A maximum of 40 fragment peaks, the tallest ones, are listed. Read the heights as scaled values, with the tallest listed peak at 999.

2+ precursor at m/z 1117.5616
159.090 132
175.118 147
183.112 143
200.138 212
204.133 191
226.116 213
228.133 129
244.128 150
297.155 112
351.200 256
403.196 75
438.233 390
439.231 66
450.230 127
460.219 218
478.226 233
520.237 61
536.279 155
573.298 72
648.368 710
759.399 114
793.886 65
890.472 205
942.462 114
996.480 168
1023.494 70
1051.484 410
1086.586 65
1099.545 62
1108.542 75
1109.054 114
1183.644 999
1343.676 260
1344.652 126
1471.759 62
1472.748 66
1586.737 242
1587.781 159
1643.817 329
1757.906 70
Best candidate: GSVYALGDKC[Carbamidomethyl]PPVNQPLSFGK
Match confidence: 90%
Calculated mass: 2233.1201 Da | Precursor error: -5.1 ppm | Explained intensity: 79% | Protein: Rieske domain-containing protein (PTTT1_LOCUS2448, A0A8J9X0V7) | Location: 34-54 | Species: Phaeodactylum tricornutum | Residues whose order the peaks leave open: G1-V3, Y4-A5, G7-D8, P12-V13, N14-Q15, P16-L17, G20-K21
Fragment assignments: 1183.644 = y11, 648.368 = y6, 1051.484 = b10, 438.233 = y4, 1643.817 = y15, 1343.676 = y12, 351.200 = y3, 1586.737 = b15, 478.226 = b5, 460.219 = b5-H2O, 226.116 = b3-H2O, 890.472 = y8, 204.133 = y2, 536.279 = int. PPVNQ, 244.128 = b3, 450.230 = a5, 1344.652 = b13, 1109.054 = precursor-NH3++, 759.399 = y7-NH3, 942.462 = b18++, 1108.542 = precursor-H2O++, 573.298 = b6-H2O, 439.231 = int. PVNQ, 1086.586 = y10, 793.886 = b15++, 1471.759 = y13

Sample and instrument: The sample was sourced from Phaeodactylum tricornutum. Experimental condition: material: cells. For digestion, trypsin was used. The instrument in this experiment was Q Exactive Plus.